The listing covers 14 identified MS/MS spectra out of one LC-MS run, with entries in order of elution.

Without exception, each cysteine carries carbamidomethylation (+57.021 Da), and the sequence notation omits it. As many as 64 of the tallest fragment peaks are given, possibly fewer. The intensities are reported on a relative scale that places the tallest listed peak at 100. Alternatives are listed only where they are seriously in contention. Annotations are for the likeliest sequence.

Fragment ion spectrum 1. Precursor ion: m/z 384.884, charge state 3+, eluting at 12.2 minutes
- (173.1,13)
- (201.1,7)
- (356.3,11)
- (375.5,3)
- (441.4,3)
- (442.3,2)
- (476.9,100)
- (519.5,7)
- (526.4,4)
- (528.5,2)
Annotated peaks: 173.1 = a2, 201.1 = b2, 441.4 = y7^2+, 476.9 = y8^2+, 526.4 = y9^2+
Top hit: TVALVQQHEK
Match confidence: 0.90
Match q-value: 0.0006; From protein: UPF0342 protein YheA (yheA, O07542); Order taken from the database: L4-K10

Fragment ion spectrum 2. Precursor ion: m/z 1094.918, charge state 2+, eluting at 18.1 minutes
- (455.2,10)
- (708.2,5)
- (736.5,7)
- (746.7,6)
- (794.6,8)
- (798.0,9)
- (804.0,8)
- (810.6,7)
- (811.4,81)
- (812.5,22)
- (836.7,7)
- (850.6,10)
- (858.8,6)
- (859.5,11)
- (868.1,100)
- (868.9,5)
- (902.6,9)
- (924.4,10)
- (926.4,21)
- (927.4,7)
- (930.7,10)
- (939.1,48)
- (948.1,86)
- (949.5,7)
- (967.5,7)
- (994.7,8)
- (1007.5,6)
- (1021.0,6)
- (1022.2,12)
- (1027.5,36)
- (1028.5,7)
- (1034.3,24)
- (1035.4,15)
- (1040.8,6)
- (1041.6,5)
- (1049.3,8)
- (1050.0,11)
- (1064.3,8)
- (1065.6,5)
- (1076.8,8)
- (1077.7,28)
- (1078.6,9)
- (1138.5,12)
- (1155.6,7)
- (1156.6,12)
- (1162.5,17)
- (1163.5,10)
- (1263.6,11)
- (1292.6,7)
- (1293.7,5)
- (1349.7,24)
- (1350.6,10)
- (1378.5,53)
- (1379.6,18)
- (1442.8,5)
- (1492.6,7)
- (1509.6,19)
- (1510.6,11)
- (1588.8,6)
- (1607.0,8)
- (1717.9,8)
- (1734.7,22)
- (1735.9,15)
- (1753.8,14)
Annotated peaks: 455.2 = b3, 736.5 = y6-H2O, 804.0 = b14^2+, 811.4 = y7, 812.5 = y7 isotope, 868.1 = y15^2+, 926.4 = y8, 927.4 = y8 isotope, 939.1 = y16-H2O^2+, 948.1 = y16^2+, 1022.2 = b17^2+, 1027.5 = y9, 1028.5 = y9 isotope, 1034.3 = b8, 1035.4 = b8 isotope, 1138.5 = y10-NH3, 1155.6 = y10, 1162.5 = b9, 1163.5 = b9 isotope, 1263.6 = b10, 1292.6 = y11, 1293.7 = y11 isotope, 1349.7 = y12, 1350.6 = y12 isotope, 1378.5 = b11, 1379.6 = b11 isotope, 1509.6 = y13, 1510.6 = y13 isotope, 1588.8 = b14-H2O, 1734.7 = y15, 1735.9 = y15 isotope, 1753.8 = b15
Top hit: MYCPQCGHQTDGGNFCEK
Match confidence: 0.99
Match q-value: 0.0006; From protein: Uncharacterized protein YvbI (yvbI, O32246); Order taken from the database: M1-Y2, P4-Q5, G12-N14, C16-E17

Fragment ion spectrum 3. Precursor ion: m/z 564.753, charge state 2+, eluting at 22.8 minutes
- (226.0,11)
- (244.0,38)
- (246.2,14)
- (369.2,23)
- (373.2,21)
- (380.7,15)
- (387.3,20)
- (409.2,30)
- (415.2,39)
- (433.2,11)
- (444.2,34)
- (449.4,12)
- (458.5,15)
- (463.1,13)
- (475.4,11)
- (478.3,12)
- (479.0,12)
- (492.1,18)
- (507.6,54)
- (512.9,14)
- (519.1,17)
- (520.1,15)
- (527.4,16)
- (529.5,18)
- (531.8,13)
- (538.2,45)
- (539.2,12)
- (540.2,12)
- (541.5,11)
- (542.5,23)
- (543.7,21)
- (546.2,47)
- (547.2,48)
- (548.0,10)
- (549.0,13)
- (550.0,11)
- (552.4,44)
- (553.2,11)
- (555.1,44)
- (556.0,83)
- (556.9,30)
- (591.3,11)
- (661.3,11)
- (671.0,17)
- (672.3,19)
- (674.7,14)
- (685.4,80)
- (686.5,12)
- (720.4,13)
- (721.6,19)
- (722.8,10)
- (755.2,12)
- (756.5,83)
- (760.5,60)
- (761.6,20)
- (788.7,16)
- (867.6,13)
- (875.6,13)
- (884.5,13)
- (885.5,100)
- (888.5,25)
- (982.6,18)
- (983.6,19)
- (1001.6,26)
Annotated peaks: 226.0 = b2-H2O, 244.0 = b2, 246.2 = y2, 373.2 = b3, 409.2 = y3, 444.2 = b4, 538.2 = y4, 539.2 = y4 isotope, 556.0 = precursor-H2O^2+, 591.3 = b5, 685.4 = y5, 686.5 = y5 isotope, 720.4 = b6, 756.5 = y6, 885.5 = y7
Top hit: NEEAFEYAR
Match confidence: 0.99
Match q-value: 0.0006; From protein: Cysteine synthase (cysK, P37887); Order taken from the database: N1-E2, A8-R9

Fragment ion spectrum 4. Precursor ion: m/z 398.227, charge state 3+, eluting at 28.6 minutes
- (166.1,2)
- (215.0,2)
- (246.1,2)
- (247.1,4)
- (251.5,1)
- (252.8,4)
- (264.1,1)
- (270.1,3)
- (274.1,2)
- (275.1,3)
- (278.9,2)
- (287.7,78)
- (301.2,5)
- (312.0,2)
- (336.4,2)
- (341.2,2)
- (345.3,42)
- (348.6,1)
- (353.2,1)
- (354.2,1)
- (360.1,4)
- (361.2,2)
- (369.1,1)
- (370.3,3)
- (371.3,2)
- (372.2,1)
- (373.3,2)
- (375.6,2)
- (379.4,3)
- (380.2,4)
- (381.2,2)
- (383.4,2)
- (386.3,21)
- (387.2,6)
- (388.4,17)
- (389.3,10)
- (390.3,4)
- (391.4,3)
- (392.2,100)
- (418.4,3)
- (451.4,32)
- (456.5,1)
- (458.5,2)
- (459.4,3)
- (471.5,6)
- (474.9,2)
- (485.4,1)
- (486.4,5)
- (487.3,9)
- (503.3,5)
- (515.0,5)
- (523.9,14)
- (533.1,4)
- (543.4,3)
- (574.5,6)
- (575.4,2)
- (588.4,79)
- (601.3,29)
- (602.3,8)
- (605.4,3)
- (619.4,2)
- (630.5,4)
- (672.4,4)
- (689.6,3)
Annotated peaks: 274.1 = b2-H2O, 287.7 = y5^2+, 345.3 = y6^2+, 388.4 = b3-NH3, 392.2 = precursor-H2O^3+, 451.4 = y8^2+, 487.3 = b4-NH3, 503.3 = y4, 523.9 = b9^2+ or y9-H2O^2+, 574.5 = y5, 575.4 = y5 isotope, 601.3 = b5-H2O, 602.3 = b5-H2O isotope, 619.4 = b5
Top hit: QYLVDALRSK
Match confidence: 0.99
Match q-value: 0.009; From protein: Homoserine dehydrogenase (hom, P19582); Order taken from the database: Q1-Y2, L3-V4, L7-K10

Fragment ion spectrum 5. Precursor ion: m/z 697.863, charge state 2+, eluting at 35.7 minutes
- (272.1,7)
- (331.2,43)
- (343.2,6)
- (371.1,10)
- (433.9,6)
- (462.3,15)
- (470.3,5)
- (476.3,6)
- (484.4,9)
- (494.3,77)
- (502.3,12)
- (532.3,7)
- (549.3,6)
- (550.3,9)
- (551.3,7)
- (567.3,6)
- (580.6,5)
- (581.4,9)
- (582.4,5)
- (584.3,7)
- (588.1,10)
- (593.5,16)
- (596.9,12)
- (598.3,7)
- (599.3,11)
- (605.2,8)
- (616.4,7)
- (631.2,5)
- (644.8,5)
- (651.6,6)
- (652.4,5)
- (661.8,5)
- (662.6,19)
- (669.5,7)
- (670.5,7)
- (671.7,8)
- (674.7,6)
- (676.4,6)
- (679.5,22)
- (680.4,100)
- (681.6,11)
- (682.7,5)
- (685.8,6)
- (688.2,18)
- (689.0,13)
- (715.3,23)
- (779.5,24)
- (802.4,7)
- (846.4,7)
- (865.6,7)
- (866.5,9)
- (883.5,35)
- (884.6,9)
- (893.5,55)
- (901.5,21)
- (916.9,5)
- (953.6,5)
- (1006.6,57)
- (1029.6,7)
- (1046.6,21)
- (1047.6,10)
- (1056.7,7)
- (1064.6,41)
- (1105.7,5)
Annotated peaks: 272.1 = b3-H2O, 331.2 = y3, 371.1 = b4-H2O, 476.3 = y4-H2O, 484.4 = b5-H2O, 494.3 = y4, 502.3 = b5, 588.1 = y11-H2O^2+, 593.5 = y5, 596.9 = y11^2+, 598.3 = b6-H2O, 599.3 = b6-NH3, 616.4 = b6, 680.4 = y6, 681.6 = y6 isotope, 715.3 = b7, 779.5 = y7, 802.4 = b8, 883.5 = b9-H2O, 884.6 = b9-H2O isotope, 893.5 = y8, 901.5 = b9, 1006.6 = y9, 1046.6 = b10-H2O, 1064.6 = b10, 1105.7 = y10
Top hit: SDSVLNVSVYPSK
Match confidence: 0.99
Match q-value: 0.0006; From protein: Cell wall-associated protease (wprA, P54423); Order taken from the database: S1-D2, P11-K13

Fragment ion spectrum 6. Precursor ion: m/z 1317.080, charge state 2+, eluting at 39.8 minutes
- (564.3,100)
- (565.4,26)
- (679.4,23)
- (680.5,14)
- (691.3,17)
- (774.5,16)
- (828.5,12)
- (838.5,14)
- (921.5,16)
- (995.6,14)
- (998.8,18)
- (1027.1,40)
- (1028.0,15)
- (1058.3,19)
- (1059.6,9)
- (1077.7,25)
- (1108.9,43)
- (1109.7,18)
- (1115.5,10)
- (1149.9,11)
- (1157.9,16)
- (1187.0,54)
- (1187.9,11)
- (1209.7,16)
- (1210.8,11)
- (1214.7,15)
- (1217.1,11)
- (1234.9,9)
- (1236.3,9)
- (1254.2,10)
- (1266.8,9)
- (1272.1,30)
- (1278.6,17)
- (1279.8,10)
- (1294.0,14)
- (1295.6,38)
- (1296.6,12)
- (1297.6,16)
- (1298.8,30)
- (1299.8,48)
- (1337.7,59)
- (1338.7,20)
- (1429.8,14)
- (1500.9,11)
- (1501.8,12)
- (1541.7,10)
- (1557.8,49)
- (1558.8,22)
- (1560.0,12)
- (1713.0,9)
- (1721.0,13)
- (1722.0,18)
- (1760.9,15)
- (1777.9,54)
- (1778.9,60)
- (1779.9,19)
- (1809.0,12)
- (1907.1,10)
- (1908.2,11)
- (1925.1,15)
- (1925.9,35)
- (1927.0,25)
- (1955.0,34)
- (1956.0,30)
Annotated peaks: 564.3 = y6, 565.4 = y6 isotope, 679.4 = y7, 828.5 = a8, 838.5 = b8-H2O, 921.5 = y9, 998.8 = y18^2+, 1027.1 = y19^2+, 1059.6 = y10-H2O or b10-NH3, 1077.7 = y10, 1108.9 = y20^2+, 1115.5 = b11-H2O, 1187.0 = y22^2+, 1266.8 = y23^2+, 1278.6 = b12-H2O, 1279.8 = b12-H2O isotope, 1337.7 = y12, 1338.7 = y12 isotope, 1500.9 = y13, 1501.8 = y13 isotope, 1557.8 = y14, 1558.8 = y14 isotope, 1721.0 = y15, 1760.9 = y16-NH3, 1777.9 = y16, 1778.9 = y16 isotope, 1809.0 = b16-NH3, 1925.1 = y17, 1955.0 = b17, 1956.0 = b17 isotope
Top hit: TCGVYGAFGYGYPYRLEDGGSSEK
Match confidence: 0.99
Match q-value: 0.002; From protein: Fructosamine kinase FrlD (frlD, O32153); Order taken from the database: G3-V4, P13-Y14, L16-E17, G19-K24

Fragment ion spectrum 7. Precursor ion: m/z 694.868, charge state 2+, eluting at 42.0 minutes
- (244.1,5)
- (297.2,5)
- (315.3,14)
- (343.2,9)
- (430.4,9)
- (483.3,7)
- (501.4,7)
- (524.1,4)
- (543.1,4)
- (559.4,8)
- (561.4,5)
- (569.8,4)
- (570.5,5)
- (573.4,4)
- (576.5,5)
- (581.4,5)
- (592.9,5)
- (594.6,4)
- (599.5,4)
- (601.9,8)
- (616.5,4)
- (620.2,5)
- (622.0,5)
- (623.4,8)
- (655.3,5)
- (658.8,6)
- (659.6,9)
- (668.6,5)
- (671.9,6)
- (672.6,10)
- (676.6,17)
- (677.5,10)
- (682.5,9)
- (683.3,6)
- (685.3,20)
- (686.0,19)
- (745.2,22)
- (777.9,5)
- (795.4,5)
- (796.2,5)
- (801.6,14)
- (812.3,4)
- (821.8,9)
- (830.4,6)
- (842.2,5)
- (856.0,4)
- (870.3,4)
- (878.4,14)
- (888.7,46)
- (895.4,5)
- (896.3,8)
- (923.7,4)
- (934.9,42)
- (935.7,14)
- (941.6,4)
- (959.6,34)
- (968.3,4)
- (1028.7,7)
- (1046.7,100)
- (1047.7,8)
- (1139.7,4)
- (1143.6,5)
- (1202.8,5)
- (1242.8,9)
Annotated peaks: 244.1 = b3, 315.3 = a4, 343.2 = b4, 430.4 = y4, 483.3 = b6-H2O, 501.4 = b6, 524.1 = y10^2+, 559.4 = y5, 570.5 = b7-H2O, 573.4 = y11^2+, 601.9 = y12^2+, 672.6 = y6, 801.6 = y7, 830.4 = b9, 888.7 = y8, 959.6 = y9, 1028.7 = y10-H2O, 1046.7 = y10, 1047.7 = y10 isotope, 1143.6 = b12, 1202.8 = y12, 1242.8 = b13
Top hit: GEGVSASELEALVK
Match confidence: 0.99
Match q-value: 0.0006; From protein: Organic hydroperoxide resistance protein OhrA (ohrA, O34762); Order taken from the database: G1-E2, A11-L12

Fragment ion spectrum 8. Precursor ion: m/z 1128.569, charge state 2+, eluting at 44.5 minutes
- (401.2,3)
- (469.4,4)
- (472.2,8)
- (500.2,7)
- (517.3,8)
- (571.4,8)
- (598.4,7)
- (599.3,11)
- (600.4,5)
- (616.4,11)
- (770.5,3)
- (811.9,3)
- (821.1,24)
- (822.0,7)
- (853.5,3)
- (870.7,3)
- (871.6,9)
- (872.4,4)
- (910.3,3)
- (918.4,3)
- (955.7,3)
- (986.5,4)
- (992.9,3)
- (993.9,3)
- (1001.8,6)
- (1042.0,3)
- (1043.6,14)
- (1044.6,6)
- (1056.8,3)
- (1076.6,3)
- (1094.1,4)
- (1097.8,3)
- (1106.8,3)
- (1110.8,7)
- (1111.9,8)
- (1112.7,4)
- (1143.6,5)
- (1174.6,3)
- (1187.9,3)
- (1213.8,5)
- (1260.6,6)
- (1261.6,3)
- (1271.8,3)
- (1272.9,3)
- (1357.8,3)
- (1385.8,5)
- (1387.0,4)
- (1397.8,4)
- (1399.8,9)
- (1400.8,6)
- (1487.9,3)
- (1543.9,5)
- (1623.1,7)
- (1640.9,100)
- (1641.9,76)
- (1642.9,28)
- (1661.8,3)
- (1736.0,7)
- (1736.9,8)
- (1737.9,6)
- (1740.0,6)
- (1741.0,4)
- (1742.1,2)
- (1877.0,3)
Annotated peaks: 500.2 = b5-NH3, 517.3 = b5, 598.4 = b6-H2O, 599.3 = b6-NH3, 600.4 = b6-NH3 isotope, 616.4 = b6, 770.5 = b8, 821.1 = y16^2+, 853.5 = y7-H2O, 870.7 = y17^2+, 871.6 = y7, 872.4 = y7 isotope, 986.5 = y8, 1043.6 = y9, 1044.6 = y9 isotope, 1213.8 = b13, 1271.8 = y11, 1272.9 = y11 isotope, 1357.8 = a15, 1385.8 = b15, 1399.8 = y13, 1400.8 = y13 isotope, 1543.9 = y15, 1640.9 = y16, 1641.9 = y16 isotope, 1661.8 = b17, 1740.0 = y17, 1741.0 = y17 isotope
Top hit: GVVNFVPGSGAEVGDYLVDHPK
Match confidence: 0.90
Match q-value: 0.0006; From protein: 1-pyrroline-5-carboxylate dehydrogenase 2 (putC, P94391); Order taken from the database: G1-F5, G10-A11, E12-V13, Y16-L17, V18-K22

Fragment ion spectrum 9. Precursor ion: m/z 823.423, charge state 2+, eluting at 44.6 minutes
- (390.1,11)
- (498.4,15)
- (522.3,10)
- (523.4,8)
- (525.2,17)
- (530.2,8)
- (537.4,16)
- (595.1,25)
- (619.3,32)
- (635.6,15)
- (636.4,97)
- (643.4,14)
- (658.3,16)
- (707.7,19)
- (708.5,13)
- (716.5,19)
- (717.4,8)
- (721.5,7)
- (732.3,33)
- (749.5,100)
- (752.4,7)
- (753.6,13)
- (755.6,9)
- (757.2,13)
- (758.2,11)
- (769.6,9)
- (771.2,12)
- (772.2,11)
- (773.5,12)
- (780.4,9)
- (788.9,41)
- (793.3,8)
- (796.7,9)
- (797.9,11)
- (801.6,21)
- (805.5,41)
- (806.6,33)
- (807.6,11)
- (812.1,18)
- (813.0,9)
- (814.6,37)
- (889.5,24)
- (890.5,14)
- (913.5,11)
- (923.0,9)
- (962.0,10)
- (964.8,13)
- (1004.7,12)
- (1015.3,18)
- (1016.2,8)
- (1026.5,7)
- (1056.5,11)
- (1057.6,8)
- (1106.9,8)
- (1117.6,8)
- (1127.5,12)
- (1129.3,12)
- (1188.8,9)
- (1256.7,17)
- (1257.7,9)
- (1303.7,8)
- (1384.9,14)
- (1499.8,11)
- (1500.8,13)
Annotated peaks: 390.1 = y4, 595.1 = y11^2+, 716.5 = y13^2+ or y7-NH3, 814.6 = precursor-H2O^2+, 889.5 = y8, 890.5 = y8 isotope, 913.5 = b8, 1004.7 = y9, 1026.5 = b9, 1117.6 = y10, 1127.5 = b10, 1188.8 = y11, 1256.7 = b11, 1257.7 = b11 isotope, 1303.7 = y12, 1384.9 = b13, 1499.8 = b14
Top hit: TIQDAIDRLTEGADK
Match confidence: 0.99
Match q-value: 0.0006; From protein: Uncharacterized protein YhgE (yhgE, P32399); Order taken from the database: T1-Q3, G12-A13

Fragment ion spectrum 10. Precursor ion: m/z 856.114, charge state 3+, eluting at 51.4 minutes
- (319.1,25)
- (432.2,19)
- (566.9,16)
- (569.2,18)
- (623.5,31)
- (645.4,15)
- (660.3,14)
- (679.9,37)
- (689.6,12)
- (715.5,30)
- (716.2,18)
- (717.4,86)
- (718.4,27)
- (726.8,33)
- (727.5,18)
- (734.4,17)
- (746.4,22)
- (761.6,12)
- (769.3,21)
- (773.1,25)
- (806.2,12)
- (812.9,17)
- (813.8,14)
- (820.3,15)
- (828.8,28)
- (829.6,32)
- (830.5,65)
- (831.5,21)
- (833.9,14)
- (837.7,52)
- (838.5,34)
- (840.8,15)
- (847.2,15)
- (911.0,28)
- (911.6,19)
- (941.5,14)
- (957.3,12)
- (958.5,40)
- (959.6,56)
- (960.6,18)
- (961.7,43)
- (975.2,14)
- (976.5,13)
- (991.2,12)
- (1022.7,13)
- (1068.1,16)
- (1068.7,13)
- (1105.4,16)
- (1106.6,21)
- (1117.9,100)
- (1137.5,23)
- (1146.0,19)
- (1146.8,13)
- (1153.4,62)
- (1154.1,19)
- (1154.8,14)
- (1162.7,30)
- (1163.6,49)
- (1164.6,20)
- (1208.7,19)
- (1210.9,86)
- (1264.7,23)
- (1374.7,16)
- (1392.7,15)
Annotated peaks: 432.2 = y4, 566.9 = b10^2+, 623.5 = b11^2+, 645.4 = y6, 679.9 = b12^2+, 715.5 = b13^2+, 746.4 = y7, 773.1 = b14^2+, 911.0 = b16^2+, 961.7 = b17^2+, 1022.7 = y9, 1068.1 = b19^2+, 1117.9 = b20^2+, 1137.5 = y10, 1146.0 = b21^2+, 1208.7 = y11, 1210.9 = b22^2+
Top hit: VFRHTAAYDALIADYLTNVVGEK
Match confidence: 0.99
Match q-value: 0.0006; From protein: Bifunctional purine biosynthesis protein PurH (purH, P12048); Order taken from the database: V1-A10, Y15-L16, N18-V19

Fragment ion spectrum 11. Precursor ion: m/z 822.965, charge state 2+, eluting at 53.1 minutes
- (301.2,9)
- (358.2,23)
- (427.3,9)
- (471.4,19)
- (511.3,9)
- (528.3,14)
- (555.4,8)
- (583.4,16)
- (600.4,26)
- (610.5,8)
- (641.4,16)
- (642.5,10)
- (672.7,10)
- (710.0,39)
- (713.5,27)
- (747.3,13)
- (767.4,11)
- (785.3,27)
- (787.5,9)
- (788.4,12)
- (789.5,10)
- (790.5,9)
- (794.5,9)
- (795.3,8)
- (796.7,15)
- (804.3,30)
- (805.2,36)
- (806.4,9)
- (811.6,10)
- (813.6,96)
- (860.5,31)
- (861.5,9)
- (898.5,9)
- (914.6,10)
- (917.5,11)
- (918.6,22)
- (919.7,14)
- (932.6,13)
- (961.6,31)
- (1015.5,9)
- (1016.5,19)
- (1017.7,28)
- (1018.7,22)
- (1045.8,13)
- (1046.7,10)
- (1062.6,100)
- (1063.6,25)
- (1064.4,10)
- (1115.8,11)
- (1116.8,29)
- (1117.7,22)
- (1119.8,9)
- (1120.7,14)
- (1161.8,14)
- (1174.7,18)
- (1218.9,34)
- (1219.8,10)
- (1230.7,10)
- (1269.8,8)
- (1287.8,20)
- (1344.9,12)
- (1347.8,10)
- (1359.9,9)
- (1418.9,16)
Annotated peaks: 301.2 = y3, 358.2 = y4, 427.3 = b4, 471.4 = y5, 555.4 = a6, 583.4 = b6, 600.4 = y6, 710.0 = y14^2+, 713.5 = y7, 767.4 = b8-H2O, 813.6 = precursor-H2O^2+, 860.5 = y8, 861.5 = y8 isotope, 914.6 = b9-H2O, 932.6 = b9, 961.6 = y9, 1045.8 = b10, 1046.7 = b10 isotope, 1062.6 = y10, 1063.6 = y10 isotope, 1161.8 = y11, 1174.7 = b11, 1218.9 = y12, 1219.8 = y12 isotope, 1269.8 = b12-H2O, 1287.8 = b12, 1344.9 = b13, 1347.8 = y13, 1418.9 = y14
Top hit: LIAEGVTTFIEIGPGK
Match confidence: 0.99
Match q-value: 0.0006; From protein: Malonyl CoA-acyl carrier protein transacylase (fabD, P71019); Order taken from the database: P14-K16

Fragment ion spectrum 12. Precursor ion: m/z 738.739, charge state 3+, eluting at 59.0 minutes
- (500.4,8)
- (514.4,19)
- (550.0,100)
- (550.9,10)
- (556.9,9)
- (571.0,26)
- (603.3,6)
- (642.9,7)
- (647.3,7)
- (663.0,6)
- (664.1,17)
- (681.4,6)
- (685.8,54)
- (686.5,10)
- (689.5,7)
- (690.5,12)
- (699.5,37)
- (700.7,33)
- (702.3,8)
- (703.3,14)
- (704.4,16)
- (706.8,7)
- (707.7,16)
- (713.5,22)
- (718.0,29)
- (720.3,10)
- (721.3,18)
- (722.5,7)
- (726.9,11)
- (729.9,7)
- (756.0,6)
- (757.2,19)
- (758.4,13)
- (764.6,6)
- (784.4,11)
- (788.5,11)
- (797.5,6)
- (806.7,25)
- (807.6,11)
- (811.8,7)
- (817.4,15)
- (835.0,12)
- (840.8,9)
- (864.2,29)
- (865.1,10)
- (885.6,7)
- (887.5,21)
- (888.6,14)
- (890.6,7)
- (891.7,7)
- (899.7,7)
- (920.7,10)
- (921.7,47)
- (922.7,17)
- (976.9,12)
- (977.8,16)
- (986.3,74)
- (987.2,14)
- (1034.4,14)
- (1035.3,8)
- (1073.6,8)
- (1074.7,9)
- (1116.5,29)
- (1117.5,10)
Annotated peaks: 647.3 = b6, 699.5 = y13^2+, 704.4 = b7, 756.0 = y14^2+, 784.4 = y15^2+, 817.4 = b8, 835.0 = y16^2+, 864.2 = b17^2+, 887.5 = y8, 888.6 = y8 isotope, 920.7 = b18^2+, 986.3 = y9, 987.2 = y9 isotope
Top hit: GVEFLTGLPVTNVEGNVIDLK
Match confidence: 0.90
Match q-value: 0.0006; From protein: NADH dehydrogenase-like protein YjlD (yjlD, P80861); Order taken from the database: G1-L5, P9-N12, E14-V17, D19-K21

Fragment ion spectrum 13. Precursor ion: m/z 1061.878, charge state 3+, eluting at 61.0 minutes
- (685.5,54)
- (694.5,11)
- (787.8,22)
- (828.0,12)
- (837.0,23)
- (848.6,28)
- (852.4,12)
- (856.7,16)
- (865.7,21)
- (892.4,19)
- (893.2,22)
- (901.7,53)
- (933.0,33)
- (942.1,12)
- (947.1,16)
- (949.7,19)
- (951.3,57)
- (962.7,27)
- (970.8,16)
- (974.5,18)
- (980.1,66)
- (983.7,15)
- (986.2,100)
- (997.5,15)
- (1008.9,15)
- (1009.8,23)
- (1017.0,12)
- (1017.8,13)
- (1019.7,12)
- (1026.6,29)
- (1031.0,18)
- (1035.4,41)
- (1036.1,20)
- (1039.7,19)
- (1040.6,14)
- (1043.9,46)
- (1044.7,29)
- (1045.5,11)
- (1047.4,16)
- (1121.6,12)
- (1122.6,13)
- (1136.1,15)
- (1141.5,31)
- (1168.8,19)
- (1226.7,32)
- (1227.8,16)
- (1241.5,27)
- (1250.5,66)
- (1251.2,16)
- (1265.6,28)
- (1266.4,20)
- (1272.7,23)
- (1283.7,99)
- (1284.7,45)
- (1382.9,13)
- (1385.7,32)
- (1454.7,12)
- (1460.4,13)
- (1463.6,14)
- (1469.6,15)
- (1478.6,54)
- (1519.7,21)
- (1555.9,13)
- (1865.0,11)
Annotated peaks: 685.5 = y6, 828.0 = y15^2+, 848.6 = y7, 901.7 = b16^2+, 942.1 = b17-H2O^2+, 949.7 = y17^2+, 951.3 = b17^2+, 962.7 = y8, 970.8 = b18-H2O^2+, 986.2 = y26^3+, 1168.8 = b21^2+, 1226.7 = y10, 1227.8 = y10 isotope, 1250.5 = b22^2+, 1283.7 = y11, 1284.7 = y11 isotope, 1382.9 = y12, 1478.6 = y26^2+
Top hit: EVPNTLFQMLLRSSNAVGYTNYPDNVIK
Match confidence: 0.90
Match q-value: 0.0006; From protein: Pyruvate carboxylase (pyc, Q9KWU4); Order taken from the database: E1-V2, P3-L11, R12-S13, S14-A16, Y19-T20, P23-K28

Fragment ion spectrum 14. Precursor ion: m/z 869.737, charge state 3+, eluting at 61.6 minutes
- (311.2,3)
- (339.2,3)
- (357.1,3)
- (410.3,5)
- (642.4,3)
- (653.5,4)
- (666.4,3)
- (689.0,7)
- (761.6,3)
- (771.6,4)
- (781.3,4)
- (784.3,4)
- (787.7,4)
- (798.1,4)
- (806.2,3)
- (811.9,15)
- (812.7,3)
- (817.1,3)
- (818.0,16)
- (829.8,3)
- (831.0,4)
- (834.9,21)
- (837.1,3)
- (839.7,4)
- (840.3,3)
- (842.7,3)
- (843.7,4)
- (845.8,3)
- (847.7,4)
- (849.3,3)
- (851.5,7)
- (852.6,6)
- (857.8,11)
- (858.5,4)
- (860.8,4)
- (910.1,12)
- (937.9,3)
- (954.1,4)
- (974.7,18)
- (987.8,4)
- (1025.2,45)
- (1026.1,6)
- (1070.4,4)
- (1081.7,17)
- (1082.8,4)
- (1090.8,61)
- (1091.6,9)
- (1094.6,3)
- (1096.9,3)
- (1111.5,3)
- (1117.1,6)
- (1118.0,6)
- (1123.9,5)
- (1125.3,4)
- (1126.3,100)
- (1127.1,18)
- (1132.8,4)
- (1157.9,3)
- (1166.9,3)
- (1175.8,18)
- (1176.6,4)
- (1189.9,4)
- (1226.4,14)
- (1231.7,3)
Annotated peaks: 339.2 = b4-H2O, 357.1 = b4, 410.3 = b5-H2O, 642.4 = b7-H2O, 689.0 = y11^2+, 811.9 = y21-H2O^3+, 818.0 = y21^3+, 910.1 = y15^2+, 974.7 = y16^2+, 1025.2 = y17^2+, 1081.7 = y18-H2O^2+, 1090.8 = y18^2+, 1126.3 = y19^2+, 1175.8 = y20^2+, 1226.4 = y21^2+
Top hit: GVTVAMTEEEAIACLHDFLEDEK
Match confidence: 0.99
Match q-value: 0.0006; From protein: Phosphoribosylamine--glycine ligase (purD, P12039); Order taken from the database: G1-V2, E9-I12, A13-K23

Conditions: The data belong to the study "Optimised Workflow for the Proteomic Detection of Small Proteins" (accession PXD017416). Species sampled: Bacillus subtilis subsp. subtilis str. 168. Protein digestion was performed with trypsin. The fragmentation method was CID. Low-resolution MS/MS; allow 0.5 m/z on fragment masses.